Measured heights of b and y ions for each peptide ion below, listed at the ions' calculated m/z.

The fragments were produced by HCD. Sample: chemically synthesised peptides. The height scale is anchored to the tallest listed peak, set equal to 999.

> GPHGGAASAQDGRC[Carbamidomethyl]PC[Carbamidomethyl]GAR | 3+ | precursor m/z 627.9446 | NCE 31
155.081; 39 <b(2)>
175.119; 36 <y(1)>
292.140; 145 <b(3)>
349.162; 32 <b(4)>
406.183; 20 <b(5)>
467.211; 343 <y(8)²⁺>
477.220; 24 <b(6)>
524.724; 16 <y(9)²⁺>
548.258; 18 <b(7)>
560.261; 38 <y(5)>
624.272; 20 <y(11)²⁺>
635.290; 16 <b(8)>
667.788; 49 <y(12)²⁺>
703.307; 96 <y(13)²⁺>
720.292; 41 <y(6)>
738.825; 45 <y(14)²⁺>
767.336; 281 <y(15)²⁺>
795.847; 999 <y(16)²⁺>
864.376; 362 <y(17)²⁺>
949.412; 43 <b(11)>

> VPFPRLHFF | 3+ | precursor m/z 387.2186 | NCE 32
166.086; 115 <y(1)>
313.155; 196 <y(2)>
408.729; 116 <y(6)²⁺>
450.214; 50 <y(3)>
482.264; 66 <y(7)²⁺>
530.790; 46 <y(8)²⁺>
816.452; 999 <y(6)>
963.520; 171 <y(7)>

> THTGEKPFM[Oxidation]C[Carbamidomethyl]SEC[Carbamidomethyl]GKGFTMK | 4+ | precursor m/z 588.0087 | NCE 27
147.113; 137 <y(1)>
239.114; 559 <b(2)>
340.162; 90 <b(3)>
356.197; 60 <y(6)²⁺>
464.723; 110 <y(8)²⁺>
565.905; 86 <y(14)³⁺>
572.760; 167 <y(10)²⁺>
583.291; 188 <y(5)>
670.624; 219 <y(17)³⁺>
704.307; 999 <y(18)³⁺>
711.295; 56 <b(12)²⁺>
726.293; 76 <y(12)²⁺>
848.354; 130 <y(14)²⁺>
928.438; 47 <y(8)>
1005.433; 36 <y(17)²⁺>

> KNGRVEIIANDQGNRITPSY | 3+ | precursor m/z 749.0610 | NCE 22
182.081; 114 <y(1)>
269.113; 61 <y(2)>
366.166; 806 <y(3)>
399.235; 36 <b(7)²⁺>
455.777; 69 <b(8)²⁺>
456.268; 18 <b(4)>
467.214; 115 <y(4)>
491.296; 91 <b(9)²⁺>
518.265; 19 <y(9)²⁺>
548.317; 48 <b(10)²⁺>
605.831; 122 <b(11)²⁺>
669.860; 94 <b(12)²⁺>
698.371; 32 <b(13)²⁺>
833.443; 52 <b(15)²⁺>
889.985; 194 <b(16)²⁺>
907.463; 70 <y(8)>
940.508; 999 <b(17)²⁺>
1002.019; 63 <y(18)²⁺>
1032.551; 100 <b(19)²⁺>
1035.522; 51 <y(9)>
1059.040; 57 <y(19)²⁺>
1150.549; 45 <y(10)>
1210.654; 24 <b(11)>
1264.592; 36 <y(11)>
1335.629; 26 <y(12)>

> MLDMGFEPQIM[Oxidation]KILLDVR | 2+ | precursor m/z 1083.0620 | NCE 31
175.119; 152 <y(1)>
245.132; 53 <b(2)>
274.187; 999 <y(2)>
360.159; 355 <b(3)>
389.214; 115 <y(3)>
502.298; 89 <y(4)>
548.221; 100 <b(5)>
615.382; 201 <y(5)>
671.400; 221 <y(11)²⁺>
695.289; 50 <b(6)>
728.466; 117 <y(6)>
824.332; 161 <b(7)>
837.966; 51 <y(14)²⁺>
903.486; 94 <y(15)²⁺>
961.000; 33 <y(16)²⁺>
1003.597; 89 <y(8)>
1116.681; 35 <y(9)>
1341.792; 350 <y(11)>

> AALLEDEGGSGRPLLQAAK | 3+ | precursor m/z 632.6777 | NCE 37
143.081; 392 <b(2)>
147.113; 863 <y(1)>
218.150; 523 <y(2)>
256.166; 868 <b(3)>
289.187; 442 <y(3)>
417.246; 165 <y(4)>
577.836; 404 <y(12)²⁺>
642.357; 400 <y(13)²⁺>
699.870; 669 <y(14)²⁺>
740.466; 176 <y(7)>
764.392; 999 <y(15)²⁺>
820.934; 584 <y(16)²⁺>
877.476; 96 <y(17)²⁺>
1154.664; 320 <y(12)>
1283.707; 104 <y(13)>
1398.734; 153 <y(14)>

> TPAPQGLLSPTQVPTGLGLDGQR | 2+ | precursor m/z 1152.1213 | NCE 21
175.119; 112 <y(1)>
360.199; 385 <y(3)>
475.226; 74 <y(4)>
495.256; 99 <b(5)>
645.331; 125 <y(6)>
665.362; 168 <b(7)>
778.446; 418 <b(8)>
815.437; 59 <y(8)>
865.478; 368 <b(9)>
1013.537; 999 <y(10)>
1017.553; 806 <y(20)²⁺>
1053.071; 551 <y(21)²⁺>
1101.598; 72 <y(22)²⁺>
1112.606; 149 <y(11)>
1191.637; 99 <b(12)>
1240.664; 47 <y(12)>
1290.705; 509 <b(13)>
1438.765; 545 <y(14)>
1525.797; 513 <y(15)>
1638.881; 155 <y(16)>
1944.044; 111 <b(20)>

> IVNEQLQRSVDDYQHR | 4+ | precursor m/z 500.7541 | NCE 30
156.593; 18 <y(2)²⁺>
175.119; 203 <y(1)>
213.160; 344 <b(2)>
302.154; 171 <y(4)²⁺>
312.178; 133 <y(2)>
327.203; 19 <b(3)>
359.667; 146 <y(5)²⁺>
417.180; 104 <y(6)²⁺>
435.209; 20 <y(10)³⁺>
440.236; 195 <y(3)>
515.590; 24 <y(12)³⁺>
558.605; 64 <y(13)³⁺>
588.281; 232 <y(9)²⁺>
596.619; 262 <y(14)³⁺>
603.300; 324 <y(4)>
629.642; 32 <y(15)³⁺>
652.311; 523 <y(10)²⁺>
708.853; 999 <y(11)²⁺>
718.327; 238 <y(5)>
772.882; 990 <y(12)²⁺>
833.354; 452 <y(6)>
837.403; 547 <y(13)²⁺>
894.425; 329 <y(14)²⁺>
932.422; 30 <y(7)>
1019.454; 35 <y(8)>

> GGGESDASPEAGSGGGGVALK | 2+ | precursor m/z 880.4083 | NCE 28
115.050; 7 <b(2)>
147.113; 49 <y(1)>
172.072; 19 <b(3)>
260.197; 45 <y(2)>
301.114; 76 <b(4)>
331.234; 91 <y(3)>
388.146; 78 <b(5)>
430.302; 13 <y(4)>
487.324; 21 <y(5)>
503.173; 81 <b(6)>
544.345; 28 <y(6)>
550.291; 98 <y(13)²⁺>
574.210; 126 <b(7)>
593.807; 28 <y(14)²⁺>
601.367; 35 <y(7)>
658.388; 89 <y(8)>
661.242; 250 <b(8)>
730.355; 12 <y(17)²⁺>
745.420; 56 <y(9)>
758.295; 11 <b(9)>
802.442; 230 <y(10)>
823.387; 8 <y(19)²⁺>
873.479; 155 <y(11)>
887.338; 33 <b(10)>
958.375; 39 <b(11)>
1002.521; 43 <y(12)>
1015.396; 10 <b(12)>
1099.574; 999 <y(13)>
1102.428; 9 <b(13)>
1186.606; 325 <y(14)>
1257.643; 102 <y(15)>
1330.514; 4 <b(17)>
1372.670; 60 <y(16)>
1429.583; 9 <b(18)>
1459.702; 42 <y(17)>
1500.620; 8 <b(19)>
1613.704; 9 <b(20)>

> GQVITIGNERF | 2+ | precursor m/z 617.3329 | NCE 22
166.086; 66 <y(1)>
186.087; 561 <b(2)>
285.156; 687 <b(3)>
322.187; 22 <y(2)>
368.193; 15 <y(6)²⁺>
398.240; 204 <b(4)>
418.717; 23 <y(7)²⁺>
451.230; 29 <y(3)>
475.259; 41 <y(8)²⁺>
499.287; 123 <b(5)>
524.793; 81 <y(9)²⁺>
565.273; 90 <y(4)>
588.822; 6 <y(10)²⁺>
612.372; 95 <b(6)>
622.294; 687 <y(5)>
669.393; 24 <b(7)>
735.378; 326 <y(6)>
836.426; 999 <y(7)>
912.479; 7 <b(9)>
949.510; 687 <y(8)>
1048.579; 287 <y(9)>

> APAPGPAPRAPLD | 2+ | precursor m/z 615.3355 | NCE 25
134.045; 3 <y(1)>
169.097; 108 <b(2)>
240.134; 149 <b(3)>
247.129; 1 <y(2)>
337.187; 19 <b(4)>
344.182; 20 <y(3)>
394.208; 38 <b(5)>
408.230; 3 <b(9)²⁺>
418.735; 55 <y(8)²⁺>
443.748; 3 <b(10)²⁺>
447.246; 22 <y(9)²⁺>
491.261; 2 <b(6)>
492.275; 7 <b(11)²⁺>
495.772; 999 <y(10)²⁺>
531.291; 200 <y(11)²⁺>
548.817; 61 <b(12)²⁺>
562.298; 25 <b(7)>
571.320; 2 <y(5)>
579.817; 93 <y(12)²⁺>
668.373; 52 <y(6)>
739.410; 5 <y(7)>
815.452; 3 <b(9)>
836.462; 50 <y(8)>
886.489; 11 <b(10)>
893.484; 44 <y(9)>
990.537; 150 <y(10)>
1061.574; 58 <y(11)>
1158.627; 1 <y(12)>